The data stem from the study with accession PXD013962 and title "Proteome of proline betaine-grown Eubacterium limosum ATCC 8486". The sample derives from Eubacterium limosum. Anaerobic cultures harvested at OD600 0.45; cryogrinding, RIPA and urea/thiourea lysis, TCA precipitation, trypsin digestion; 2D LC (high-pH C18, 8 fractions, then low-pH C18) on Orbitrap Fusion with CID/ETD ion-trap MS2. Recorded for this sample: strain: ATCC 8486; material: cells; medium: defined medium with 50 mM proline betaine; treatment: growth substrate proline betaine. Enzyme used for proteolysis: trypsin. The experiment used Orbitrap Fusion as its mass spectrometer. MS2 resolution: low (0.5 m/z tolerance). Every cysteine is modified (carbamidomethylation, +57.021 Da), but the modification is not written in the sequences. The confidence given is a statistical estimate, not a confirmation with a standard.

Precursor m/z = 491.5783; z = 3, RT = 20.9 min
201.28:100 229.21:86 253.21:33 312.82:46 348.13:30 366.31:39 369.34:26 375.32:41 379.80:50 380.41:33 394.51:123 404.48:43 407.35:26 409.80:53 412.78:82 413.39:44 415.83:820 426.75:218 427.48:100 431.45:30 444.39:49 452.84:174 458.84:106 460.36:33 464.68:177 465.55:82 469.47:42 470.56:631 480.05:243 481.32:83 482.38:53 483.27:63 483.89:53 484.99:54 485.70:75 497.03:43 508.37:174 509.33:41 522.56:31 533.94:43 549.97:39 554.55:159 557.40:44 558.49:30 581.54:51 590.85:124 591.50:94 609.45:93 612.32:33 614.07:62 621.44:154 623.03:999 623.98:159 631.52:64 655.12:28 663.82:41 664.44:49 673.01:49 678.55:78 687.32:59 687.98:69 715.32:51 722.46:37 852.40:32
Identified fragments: 407.35: y3+ +LM[Oxidation]K; 508.37: y4+ +T; 621.44: y5+ +I; 379.80: y6++ +H; 497.03: y8++ +YA; 554.55: y9++ +D; 623.03: y10++ +H; 458.84: y11+++ +E; 229.21: b2+ +VE; 366.31: b3+ +H; 481.32: b4+ +D; 715.32: b6+ +YA; 852.40: b7+ +H; 426.75: b7++; 533.94: b9++ +IT; 201.28: a2+; 509.33: y4+ M+1
Hits:
* VEHDYAHITLM[Oxidation]K - 99%
Modifications: oxidation on M11
Chemical formula: C65H101N17O20S
Calculated mass: 1471.7130 Da
Share of listed intensity explained: 35%
Precursor neutral mass: 1471.713 Da